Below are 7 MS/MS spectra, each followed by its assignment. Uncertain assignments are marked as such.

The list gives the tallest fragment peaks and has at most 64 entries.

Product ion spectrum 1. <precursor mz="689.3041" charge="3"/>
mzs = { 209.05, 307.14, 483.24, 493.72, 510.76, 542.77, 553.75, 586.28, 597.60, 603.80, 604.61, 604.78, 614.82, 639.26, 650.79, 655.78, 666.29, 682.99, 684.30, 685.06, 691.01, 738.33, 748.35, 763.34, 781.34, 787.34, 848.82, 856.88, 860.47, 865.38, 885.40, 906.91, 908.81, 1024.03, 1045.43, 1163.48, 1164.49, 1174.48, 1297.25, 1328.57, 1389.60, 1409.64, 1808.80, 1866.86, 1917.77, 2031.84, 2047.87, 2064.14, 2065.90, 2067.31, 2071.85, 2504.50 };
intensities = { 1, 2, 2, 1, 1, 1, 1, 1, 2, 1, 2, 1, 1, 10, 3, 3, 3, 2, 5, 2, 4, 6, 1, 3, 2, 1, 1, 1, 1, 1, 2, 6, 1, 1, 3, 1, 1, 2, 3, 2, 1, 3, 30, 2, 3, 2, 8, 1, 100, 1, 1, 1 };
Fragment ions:
- 307.14: y2 +C(+57.02)K
- 639.26: y5 +C(+57.02)TA
- 738.33: y6 +V
- 885.40: y7 +F
- 1045.43: y8 +C(+57.02)
- 1174.48: y9 +E
- 763.34: y11++ +HK(+86.04)
- 1808.80: y13 +PW
- 1328.57: b9
- 1163.48: b8-H2O
- 1164.49: b8-NH3
- 655.78: b9-H2O++
- 1409.64: b10-H2O
- 2065.90: p
Interpretation: EQPWHK(+86.04)EC(+57.02)FVC(+57.02)TAC(+57.02)K, 90%
PTMs: hydroxyisobutyrylation on K6, carbamidomethylation on C8, carbamidomethylation on C11 and carbamidomethylation on C14
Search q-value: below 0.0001
Protein's organism: Mus musculus

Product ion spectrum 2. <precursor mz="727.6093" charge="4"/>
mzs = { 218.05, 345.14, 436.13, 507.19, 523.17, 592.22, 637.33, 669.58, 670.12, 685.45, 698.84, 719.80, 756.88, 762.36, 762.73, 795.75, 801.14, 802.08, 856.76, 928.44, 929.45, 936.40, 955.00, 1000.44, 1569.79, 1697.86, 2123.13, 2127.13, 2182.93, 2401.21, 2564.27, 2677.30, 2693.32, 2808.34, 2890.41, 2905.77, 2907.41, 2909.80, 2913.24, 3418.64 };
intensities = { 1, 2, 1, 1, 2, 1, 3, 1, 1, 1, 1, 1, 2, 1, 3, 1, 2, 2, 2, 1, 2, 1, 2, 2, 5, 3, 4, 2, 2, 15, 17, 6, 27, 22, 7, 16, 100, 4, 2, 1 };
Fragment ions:
- 928.44: y7
- 756.88: y11++
- 1569.79: y12 +G
- 1697.86: y13 +Q
- 2123.13: y17
- 762.73: y18+++ +Y
- 2401.21: y19 +D
- 2564.27: y20 +Y
- 2693.32: y21 +E
- 2808.34: y22 +D
- 1000.44: b8
- 762.36: b13++
- 2907.41: p
- 523.17: int(DEYD)
Interpretation: VDEYDYSKPIQGQQK(+72.02)KPFGEHWR, 45% / VDEYDYSKPIQGQQKK(+72.02)PFGEHWR, 40%
The fragments leave the site open.
Protein's organism: Mus musculus

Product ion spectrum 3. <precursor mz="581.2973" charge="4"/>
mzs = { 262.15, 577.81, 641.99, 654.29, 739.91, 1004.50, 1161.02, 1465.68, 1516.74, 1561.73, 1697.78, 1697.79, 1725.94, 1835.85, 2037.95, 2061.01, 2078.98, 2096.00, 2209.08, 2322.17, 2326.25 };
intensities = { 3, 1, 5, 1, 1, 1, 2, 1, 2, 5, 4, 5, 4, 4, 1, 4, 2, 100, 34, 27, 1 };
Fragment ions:
- 1697.78: y13
- 641.99: y15+++ +LL
- 2096.00: y17 +GD
- 2209.08: y18 +I
- 2061.01: b17
- 2078.98: y17-NH3
- 2322.17: p
Interpretation: IIGDLLHFQGSHK(+86.04)HEFDSR, 35% / something else, 65%

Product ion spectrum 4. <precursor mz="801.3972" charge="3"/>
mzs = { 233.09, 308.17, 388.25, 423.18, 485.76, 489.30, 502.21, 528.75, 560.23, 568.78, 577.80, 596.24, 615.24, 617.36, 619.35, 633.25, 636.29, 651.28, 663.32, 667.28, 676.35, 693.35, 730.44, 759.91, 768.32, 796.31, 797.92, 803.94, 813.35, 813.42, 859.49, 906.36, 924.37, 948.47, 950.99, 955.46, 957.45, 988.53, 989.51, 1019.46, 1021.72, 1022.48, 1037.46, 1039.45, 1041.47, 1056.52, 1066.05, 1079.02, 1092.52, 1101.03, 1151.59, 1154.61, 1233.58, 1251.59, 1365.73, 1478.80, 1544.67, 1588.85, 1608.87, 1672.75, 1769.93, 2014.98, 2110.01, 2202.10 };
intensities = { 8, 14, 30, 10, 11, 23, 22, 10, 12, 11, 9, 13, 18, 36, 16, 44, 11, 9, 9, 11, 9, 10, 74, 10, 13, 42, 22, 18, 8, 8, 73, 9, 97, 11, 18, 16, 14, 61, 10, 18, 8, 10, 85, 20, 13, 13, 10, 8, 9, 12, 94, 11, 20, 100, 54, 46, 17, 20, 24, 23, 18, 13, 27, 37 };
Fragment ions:
- 388.25: y4
- 489.30: y5 +T
- 617.36: y6 +Q
- 730.44: y7 +L
- 859.49: y8 +E
- 988.53: y9 +E
- 1151.59: y10 +Y
- 1365.73: y11 +K(+86.04)
- 1478.80: y12 +I
- 803.94: y13++ +Q
- 1769.93: y14 +Y
- 950.99: y15++ +M
- 1066.05: y17++ +ET
- 2202.10: y18 +A
- 502.21: b5
- 633.25: b6 +M
- 796.31: b7 +Y
- 924.37: b8 +Q
- 1037.46: b9 +I
- 1251.59: b10 +K(+86.04)
- 1672.75: b13 +YEE
- 957.45: b15++ +LQ
- 485.76: y9-H2O++
- 1588.85: y13-H2O
- 615.24: b6-H2O
- 906.36: b8-H2O
- 1019.46: b9-H2O
- 1233.58: b10-H2O
- 2110.01: b17-H2O
- 233.09: int(TM)
- 619.35: int(YQIK(+86.04))
- 636.29: int(K(+86.04)YEE)
Interpretation: AEAETMYQIK(+86.04)YEELQTLAGK, 90%
PTMs: hydroxyisobutyrylation on K10
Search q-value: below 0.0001
Protein's organism: Mus musculus

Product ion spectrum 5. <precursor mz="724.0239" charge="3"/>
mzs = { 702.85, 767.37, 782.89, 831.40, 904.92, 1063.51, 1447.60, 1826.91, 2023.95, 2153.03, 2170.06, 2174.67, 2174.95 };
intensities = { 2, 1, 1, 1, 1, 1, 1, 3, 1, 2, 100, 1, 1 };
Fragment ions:
- 1063.51: y8
- 702.85: y11++ +EVI
- 767.37: y12++ +E
- 831.40: y13++ +Q
- 904.92: y14++ +F
- 2023.95: b15
- 2170.06: p
Interpretation: K(+86.04)FFQEEVIPHHTEWEK, 40% / something else, 60%

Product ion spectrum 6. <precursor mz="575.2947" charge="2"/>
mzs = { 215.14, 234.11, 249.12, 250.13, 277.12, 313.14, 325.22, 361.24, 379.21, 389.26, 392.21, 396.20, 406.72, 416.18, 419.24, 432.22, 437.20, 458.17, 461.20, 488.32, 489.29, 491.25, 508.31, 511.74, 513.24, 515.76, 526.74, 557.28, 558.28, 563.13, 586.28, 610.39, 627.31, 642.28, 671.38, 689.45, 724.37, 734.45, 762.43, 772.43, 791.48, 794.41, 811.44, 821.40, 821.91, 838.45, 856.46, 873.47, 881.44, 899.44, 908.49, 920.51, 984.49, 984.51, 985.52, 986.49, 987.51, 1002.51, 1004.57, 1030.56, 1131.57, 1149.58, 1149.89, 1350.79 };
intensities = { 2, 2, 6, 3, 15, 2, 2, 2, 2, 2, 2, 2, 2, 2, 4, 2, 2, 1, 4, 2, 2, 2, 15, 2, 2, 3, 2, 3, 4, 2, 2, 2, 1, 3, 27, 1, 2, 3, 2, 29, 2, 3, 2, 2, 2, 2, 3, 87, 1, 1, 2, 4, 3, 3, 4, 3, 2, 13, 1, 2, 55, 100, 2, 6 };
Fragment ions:
- 361.24: y2 +K(+86.04)K
- 508.31: y3 +F
- 671.38: y4 +Y
- 772.43: y5 +T
- 873.47: y6 +T
- 1002.51: y7 +E
- 277.12: b2 +FE
- 642.28: b5 +TTY
- 984.51: y7-H2O
- 249.12: a2
- 1149.58: p
- 985.52: y7-H2O M+1
Interpretation: FETTYFK(+86.04)K, 80% / FETTYFKK(+86.04), 10%
The fragments leave the site open.

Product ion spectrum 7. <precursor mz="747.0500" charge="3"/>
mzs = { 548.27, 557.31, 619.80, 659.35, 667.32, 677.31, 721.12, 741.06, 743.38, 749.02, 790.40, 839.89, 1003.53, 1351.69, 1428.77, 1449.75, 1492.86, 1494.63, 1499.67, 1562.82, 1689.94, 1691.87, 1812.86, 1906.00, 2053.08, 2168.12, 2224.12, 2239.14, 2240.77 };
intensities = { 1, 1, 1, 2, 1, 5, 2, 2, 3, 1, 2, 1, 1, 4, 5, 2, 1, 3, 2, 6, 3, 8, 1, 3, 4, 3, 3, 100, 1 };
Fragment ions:
- 557.31: y5
- 1449.75: y13
- 1562.82: y14 +L
- 1691.87: y15 +E
- 1906.00: y16 +K(+86.04)
- 2053.08: y17 +F
- 2168.12: y18 +D
- 548.27: b4
- 677.31: b5 +E
- 790.40: b6 +L
- 659.35: b11++
- 667.32: y12-NH3++
- 741.06: p-H2O+++
- 2239.14: p
Interpretation: ADFK(+86.04)ELVLSNNDLHEPGVR, 40% / something else, 60%

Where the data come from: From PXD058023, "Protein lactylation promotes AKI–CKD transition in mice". Material from Mus musculus was analysed. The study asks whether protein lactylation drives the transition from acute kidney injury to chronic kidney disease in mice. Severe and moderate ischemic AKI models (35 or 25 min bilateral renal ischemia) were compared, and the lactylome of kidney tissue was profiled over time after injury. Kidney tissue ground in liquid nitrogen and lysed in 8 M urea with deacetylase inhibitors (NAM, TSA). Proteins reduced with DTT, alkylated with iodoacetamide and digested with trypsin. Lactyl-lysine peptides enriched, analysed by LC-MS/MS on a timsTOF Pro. Peptides were produced with trypsin as the protease. The mass spectrometer used for acquisition was timsTOF Pro. Peaks come from MaxQuant's processed lists, in which most multiply charged fragments are given as 1+.